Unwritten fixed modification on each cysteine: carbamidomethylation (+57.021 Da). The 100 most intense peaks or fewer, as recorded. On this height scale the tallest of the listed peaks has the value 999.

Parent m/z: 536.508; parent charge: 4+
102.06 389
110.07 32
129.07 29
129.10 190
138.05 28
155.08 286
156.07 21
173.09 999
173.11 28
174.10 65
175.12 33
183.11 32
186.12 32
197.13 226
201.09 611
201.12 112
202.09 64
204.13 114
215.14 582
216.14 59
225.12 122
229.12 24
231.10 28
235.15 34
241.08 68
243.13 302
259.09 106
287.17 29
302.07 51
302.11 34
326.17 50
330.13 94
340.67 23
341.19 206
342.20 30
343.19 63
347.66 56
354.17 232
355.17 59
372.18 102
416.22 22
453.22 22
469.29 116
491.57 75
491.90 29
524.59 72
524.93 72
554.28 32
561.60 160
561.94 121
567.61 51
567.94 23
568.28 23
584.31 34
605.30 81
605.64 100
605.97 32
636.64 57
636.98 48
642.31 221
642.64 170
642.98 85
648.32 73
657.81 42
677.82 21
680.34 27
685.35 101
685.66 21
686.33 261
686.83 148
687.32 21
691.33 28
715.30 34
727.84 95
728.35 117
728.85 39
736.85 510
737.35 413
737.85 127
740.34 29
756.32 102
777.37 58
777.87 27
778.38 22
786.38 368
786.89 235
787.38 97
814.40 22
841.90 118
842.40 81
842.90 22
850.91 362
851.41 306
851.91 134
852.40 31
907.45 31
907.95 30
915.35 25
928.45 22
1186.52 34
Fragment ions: 204.13: y(2), 341.19: y(3), 469.29: y(4), 235.15: y(4)^2+, 584.31: y(5), 685.35: y(6), 343.19: y(6)^2+, 814.40: y(7), 928.45: y(8), 1186.52: y(10), 657.81: y(11)^2+, 686.33: y(12)^2+, 736.85: y(13)^2+, 491.57: y(13)^3+, 786.38: y(14)^2+, 524.59: y(14)^3+, 850.91: y(15)^2+, 567.61: y(15)^3+, 907.45: y(16)^2+, 605.30: y(16)^3+, 648.32: y(17)^3+, 691.33: y(18)^3+, 201.09: b(2), 330.13: b(3), 129.10: y(1)-H2O, 186.12: y(2)-H2O, 677.82: y(12)-NH3^2+, 727.84: y(13)-H2O^2+, 728.35: y(13)-NH3^2+, 777.37: y(14)-H2O^2+, 841.90: y(15)-H2O^2+, 173.09: a(2), 215.14: internal-EI-CO, 225.12: internal-EI-H2O, 229.12: internal-EV, 231.10: internal-ET, 241.08: internal-EE-H2O, 243.13: internal-EI, 259.09: internal-EE, 287.17: internal-TGK, 354.17: internal-EEI-H2O, 372.18: internal-EEI, 416.22: internal-TGKE, 102.06: immonium E, 110.07: immonium H, 174.10: a(2) isotope, 202.09: b(2) isotope, 216.14: internal-EI-CO isotope, 342.20: y(3) isotope, 355.17: internal-EEI-H2O isotope, 491.90: y(13)^3+ isotope, 524.93: y(14)^3+ isotope, 605.64: y(16)^3+ isotope, 605.97: y(16)^3+ 2nd isotope, 686.83: y(12)^2+ isotope, 728.85: y(13)-NH3^2+ isotope, 737.35: y(13)^2+ isotope, 737.85: y(13)^2+ 2nd isotope, 777.87: y(14)-H2O^2+ isotope, 778.38: y(14)-H2O^2+ 2nd isotope, 786.89: y(14)^2+ isotope, 787.38: y(14)^2+ 2nd isotope, 842.40: y(15)-H2O^2+ isotope, 842.90: y(15)-H2O^2+ 2nd isotope, 851.41: y(15)^2+ isotope, 851.91: y(15)^2+ 2nd isotope, 907.95: y(16)^2+ isotope
Rank 1: AEEIEVTGKEENETDKHGK, 99%
Bonds covered: 16 of 18 | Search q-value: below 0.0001 | Residues the ladder does not order: G18-K19

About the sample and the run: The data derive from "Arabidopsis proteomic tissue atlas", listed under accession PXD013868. The sample was prepared from Arabidopsis thaliana. Recorded for this sample: strain: Columbia-0; genotype: wild type. Protease used: trypsin. Acquired on Q Exactive HF with HCD.